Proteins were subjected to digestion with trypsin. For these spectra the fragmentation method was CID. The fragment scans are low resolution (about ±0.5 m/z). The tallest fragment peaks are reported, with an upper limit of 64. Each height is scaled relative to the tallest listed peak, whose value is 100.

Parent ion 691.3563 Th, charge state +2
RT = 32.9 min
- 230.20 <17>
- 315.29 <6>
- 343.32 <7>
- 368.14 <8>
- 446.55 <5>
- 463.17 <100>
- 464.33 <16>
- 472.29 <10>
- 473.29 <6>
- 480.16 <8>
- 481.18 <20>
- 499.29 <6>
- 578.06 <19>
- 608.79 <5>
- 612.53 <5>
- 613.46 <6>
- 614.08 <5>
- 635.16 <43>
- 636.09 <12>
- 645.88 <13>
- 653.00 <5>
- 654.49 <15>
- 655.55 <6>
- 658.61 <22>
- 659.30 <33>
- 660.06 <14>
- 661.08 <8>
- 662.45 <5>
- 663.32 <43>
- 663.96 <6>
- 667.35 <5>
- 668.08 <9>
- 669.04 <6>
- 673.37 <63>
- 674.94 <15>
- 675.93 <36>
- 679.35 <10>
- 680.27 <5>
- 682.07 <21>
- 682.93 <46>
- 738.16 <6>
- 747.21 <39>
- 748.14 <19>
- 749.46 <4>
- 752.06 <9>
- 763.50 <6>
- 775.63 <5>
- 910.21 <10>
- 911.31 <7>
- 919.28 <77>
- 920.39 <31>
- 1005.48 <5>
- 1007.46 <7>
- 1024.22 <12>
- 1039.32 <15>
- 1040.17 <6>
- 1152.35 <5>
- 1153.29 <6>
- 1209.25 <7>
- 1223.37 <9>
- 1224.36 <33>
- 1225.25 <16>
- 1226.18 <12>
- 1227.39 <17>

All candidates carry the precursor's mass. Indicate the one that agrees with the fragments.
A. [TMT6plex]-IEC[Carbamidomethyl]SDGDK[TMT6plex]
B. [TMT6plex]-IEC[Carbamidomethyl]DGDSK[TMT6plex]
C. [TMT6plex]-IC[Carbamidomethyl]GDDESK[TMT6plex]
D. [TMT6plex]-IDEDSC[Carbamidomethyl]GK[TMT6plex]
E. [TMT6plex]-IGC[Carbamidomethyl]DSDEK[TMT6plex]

B; [TMT6plex]-IEC[Carbamidomethyl]DGDSK[TMT6plex]. Tally of matched b and y ions: 5 for A, 9 for B, 5 for C, 4 for D and 3 for E.

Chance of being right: 95%
What each peak is:
mz,ion
446.55,y6-H2O++
463.17,y2+
464.33,y2+ isotope
472.29,b2+
614.08,b3-H2O+
635.16,y4+
636.09,y4+ isotope
682.07,precursor-H2O++
747.21,b4+
748.14,b4+ isotope
910.21,y6+
911.31,y6+ isotope
919.28,b6+
920.39,b6+ isotope
1039.32,y7+
1040.17,y7+ isotope